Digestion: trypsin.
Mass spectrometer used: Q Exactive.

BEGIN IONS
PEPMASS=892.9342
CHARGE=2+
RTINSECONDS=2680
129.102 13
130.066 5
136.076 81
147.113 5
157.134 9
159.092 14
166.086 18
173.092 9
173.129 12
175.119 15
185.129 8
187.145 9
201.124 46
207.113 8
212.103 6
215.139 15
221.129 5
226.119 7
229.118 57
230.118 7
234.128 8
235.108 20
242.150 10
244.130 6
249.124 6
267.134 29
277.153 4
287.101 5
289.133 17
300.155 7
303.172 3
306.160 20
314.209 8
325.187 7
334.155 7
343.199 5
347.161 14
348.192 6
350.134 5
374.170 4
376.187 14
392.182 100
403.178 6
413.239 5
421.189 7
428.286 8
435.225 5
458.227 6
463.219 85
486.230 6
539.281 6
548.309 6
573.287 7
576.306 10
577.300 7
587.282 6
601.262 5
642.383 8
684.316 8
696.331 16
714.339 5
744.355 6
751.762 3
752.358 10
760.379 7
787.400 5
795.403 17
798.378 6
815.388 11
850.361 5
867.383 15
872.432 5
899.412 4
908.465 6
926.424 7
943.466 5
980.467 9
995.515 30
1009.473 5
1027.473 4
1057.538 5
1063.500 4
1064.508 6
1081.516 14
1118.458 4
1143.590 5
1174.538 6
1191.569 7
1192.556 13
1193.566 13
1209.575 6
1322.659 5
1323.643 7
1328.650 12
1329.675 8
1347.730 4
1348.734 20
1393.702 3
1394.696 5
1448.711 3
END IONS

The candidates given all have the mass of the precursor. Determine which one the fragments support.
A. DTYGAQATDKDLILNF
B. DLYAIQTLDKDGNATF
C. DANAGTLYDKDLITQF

Pick B, DLYAIQTLDKDGNATF.

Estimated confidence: 90%
Fragment assignments: [(392.182, "b3"), (463.219, "b4"), (136.076, "imm(Y)"), (229.118, "b2"), (201.124, "a2"), (267.134, "y2"), (235.108, "YA internal"), (166.086, "y1"), (215.139, "TL internal"), (867.383, "y8"), (1081.516, "y10"), (1193.566, "y11-NH3 13C"), (1192.556, "y11-NH3"), (752.358, "y7"), (242.150, "IQ internal"), (576.306, "b5"), (187.145, "TL-CO internal"), (173.092, "AT internal"), (157.134, "AI-CO internal"), (980.467, "y9"), (185.129, "AI internal"), (207.113, "YA-CO internal"), (1191.569, "y11-H2O"), (325.187, "IQT-H2O internal"), (244.130, "DK internal"), (548.309, "a5"), (1209.575, "y11"), (348.192, "LYA internal"), (1064.508, "y10-H2O 13C"), (249.124, "y2-H2O"), (458.227, "QTLD internal"), (435.225, "a4"), (787.400, "b7-H2O"), (343.199, "IQT internal"), (850.361, "y8-NH3"), (287.101, "DGN internal"), (1322.659, "y12"), (1063.500, "y10-H2O"), (374.170, "b3-H2O"), (277.153, "LY internal"), (1393.702, "y13")]